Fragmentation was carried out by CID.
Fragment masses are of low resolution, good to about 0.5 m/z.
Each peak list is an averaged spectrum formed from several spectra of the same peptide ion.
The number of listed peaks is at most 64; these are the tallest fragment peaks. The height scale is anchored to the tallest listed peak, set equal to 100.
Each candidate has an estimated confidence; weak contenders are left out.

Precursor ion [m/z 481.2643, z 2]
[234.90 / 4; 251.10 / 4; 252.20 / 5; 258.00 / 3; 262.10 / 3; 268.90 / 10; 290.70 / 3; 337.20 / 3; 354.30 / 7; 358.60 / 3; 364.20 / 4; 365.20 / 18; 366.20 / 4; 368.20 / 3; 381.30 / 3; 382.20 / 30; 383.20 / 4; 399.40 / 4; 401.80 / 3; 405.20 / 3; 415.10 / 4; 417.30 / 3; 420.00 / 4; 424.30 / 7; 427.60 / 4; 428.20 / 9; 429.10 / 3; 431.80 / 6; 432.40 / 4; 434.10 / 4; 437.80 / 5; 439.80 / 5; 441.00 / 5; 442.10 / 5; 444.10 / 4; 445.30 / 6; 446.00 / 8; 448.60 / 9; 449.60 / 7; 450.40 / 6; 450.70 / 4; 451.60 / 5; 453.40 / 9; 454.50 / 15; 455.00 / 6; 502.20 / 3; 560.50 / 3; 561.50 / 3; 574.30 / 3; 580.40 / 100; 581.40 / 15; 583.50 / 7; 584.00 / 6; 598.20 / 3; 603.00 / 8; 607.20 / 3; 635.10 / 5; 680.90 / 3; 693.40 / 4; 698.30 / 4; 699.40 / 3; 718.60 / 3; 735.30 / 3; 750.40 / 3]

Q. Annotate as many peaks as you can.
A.
251.10,b3-H2O
268.90,b3
364.20,b4-H2O
365.20,b4-NH3
366.20,b4-NH3 13C
382.20,b4
383.20,b4 13C
580.40,y5
581.40,y5 13C
693.40,y6
750.40,y7

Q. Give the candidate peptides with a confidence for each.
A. NPGLPPPNR, 98%

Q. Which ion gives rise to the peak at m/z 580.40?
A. The peak at m/z 580.40 belongs to y5, i.e. the last 5 residues (PPPNR), charge 1+.